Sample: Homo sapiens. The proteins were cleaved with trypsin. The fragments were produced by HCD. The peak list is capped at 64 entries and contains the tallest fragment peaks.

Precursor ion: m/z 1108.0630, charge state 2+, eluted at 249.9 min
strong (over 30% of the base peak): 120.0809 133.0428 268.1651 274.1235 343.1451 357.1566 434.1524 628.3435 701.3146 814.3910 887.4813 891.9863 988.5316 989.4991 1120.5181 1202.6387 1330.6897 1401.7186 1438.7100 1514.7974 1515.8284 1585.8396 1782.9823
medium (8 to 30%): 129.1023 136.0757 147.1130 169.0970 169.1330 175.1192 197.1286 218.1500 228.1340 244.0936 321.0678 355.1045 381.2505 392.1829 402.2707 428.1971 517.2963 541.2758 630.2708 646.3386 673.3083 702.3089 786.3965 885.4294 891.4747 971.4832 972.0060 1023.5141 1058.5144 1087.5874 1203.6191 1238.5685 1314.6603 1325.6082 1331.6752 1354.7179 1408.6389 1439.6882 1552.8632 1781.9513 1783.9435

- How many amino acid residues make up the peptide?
  Its length is 21 residues.

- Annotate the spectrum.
  147.1130: y1 +K
218.1500: y2 +A
402.2707: y4 +AL
517.2963: y5 +D
646.3386: y6 +E
887.4813: y9 +GAL
988.5316: y10 +T
1087.5874: y11 +V
1202.6387: y12 +D
1330.6897: y13 +Q
1401.7186: y14 +A
1514.7974: y15 +L
1585.8396: y16 +A
1781.9513: y18 +PV
891.4747: y18++
971.4832: y19++ +C(cam)
274.1235: b2 +LC(cam)
434.1524: b3 +C(cam)
630.2708: b5 +PV
701.3146: b6 +A
814.3910: b7 +L
885.4294: b8 +A
129.1023: y1-H2O
1439.6882: b14-NH3
786.3965: a7
169.1330: PV-CO internal
197.1286: PV internal
244.0936: QD internal
268.1651: PVA internal
321.0678: C(cam)C(cam) internal
357.1566: C(cam)PV internal
381.2505: PVAL internal
428.1971: C(cam)PVA internal
133.0428: Imm-C(cam)

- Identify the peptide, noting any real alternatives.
  - LC(cam)C(cam)PVALAQDVTGALEDALAK (99%)